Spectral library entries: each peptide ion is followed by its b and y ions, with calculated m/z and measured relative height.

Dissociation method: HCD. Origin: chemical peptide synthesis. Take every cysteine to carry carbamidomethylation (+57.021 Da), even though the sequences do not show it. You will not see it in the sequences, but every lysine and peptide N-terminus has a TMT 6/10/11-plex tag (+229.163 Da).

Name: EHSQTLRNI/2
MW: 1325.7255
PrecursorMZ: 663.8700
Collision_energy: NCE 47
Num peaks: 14
356.185 35 b4²⁺
359.213 100 b1
402.246 19 y3
406.709 14 b5²⁺
496.272 72 b2
515.330 12 y4
541.301 9 b7²⁺
583.304 37 b3
711.362 21 b4
744.436 10 y6
812.410 11 b5
831.468 16 y7
925.494 13 b6
968.527 21 y8

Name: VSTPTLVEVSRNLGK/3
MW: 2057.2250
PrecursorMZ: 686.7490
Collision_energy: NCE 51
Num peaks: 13
329.239 100 b1
376.276 52 y1
416.271 82 b2
433.297 71 y2
501.816 5 y7²⁺
517.318 83 b3
546.381 24 y3
660.424 17 y4
715.419 51 b5
771.464 4 y12²⁺
828.503 25 b6
1002.626 5 y7
1056.614 5 b8

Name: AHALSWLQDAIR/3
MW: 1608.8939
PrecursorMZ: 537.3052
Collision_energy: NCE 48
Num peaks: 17
175.119 33 y1
219.637 54 b2²⁺
255.155 18 b3²⁺
288.203 5 y2
301.207 50 b1
311.697 3 b4²⁺
355.213 4 b5²⁺
359.240 38 y3
438.266 100 b2
474.267 11 y4
509.303 51 b3
602.326 16 y5
622.387 12 b4
709.419 6 b5
715.410 13 y6
901.489 3 y7
988.521 4 y8

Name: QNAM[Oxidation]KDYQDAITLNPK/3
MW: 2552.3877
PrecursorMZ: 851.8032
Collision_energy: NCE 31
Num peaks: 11
376.276 29 y1
473.328 100 y2
581.818 29 b6²⁺
587.371 29 y3
700.456 14 y4
784.893 57 b9²⁺
801.503 43 y5
876.953 29 b11²⁺
927.477 14 b12²⁺
985.624 29 y7
1041.041 29 b14²⁺

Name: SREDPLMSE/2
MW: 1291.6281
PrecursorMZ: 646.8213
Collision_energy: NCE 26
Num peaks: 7
235.092 22 y2
359.190 100 b4²⁺
464.258 11 b6²⁺
529.779 33 b7²⁺
573.295 22 b8²⁺
576.270 67 y5
717.373 89 b4

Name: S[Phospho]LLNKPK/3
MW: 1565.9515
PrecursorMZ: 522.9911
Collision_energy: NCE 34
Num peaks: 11
376.276 14 y1
397.169 29 b1
415.797 24 y3²⁺
472.818 56 y4²⁺
473.328 100 y2
529.360 51 y5²⁺
547.822 44 b5²⁺
585.902 68 y6²⁺
623.337 9 b3
737.380 5 b4
944.629 3 y4

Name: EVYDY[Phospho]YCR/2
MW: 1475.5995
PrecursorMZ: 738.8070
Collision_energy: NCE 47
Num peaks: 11
175.119 65 y1
335.150 19 y2
359.213 100 b1
458.281 50 b2
498.213 11 y3
621.345 16 b3
736.371 100 b4
741.243 21 y4
856.270 3 y5
979.401 6 b5
1019.333 2 y6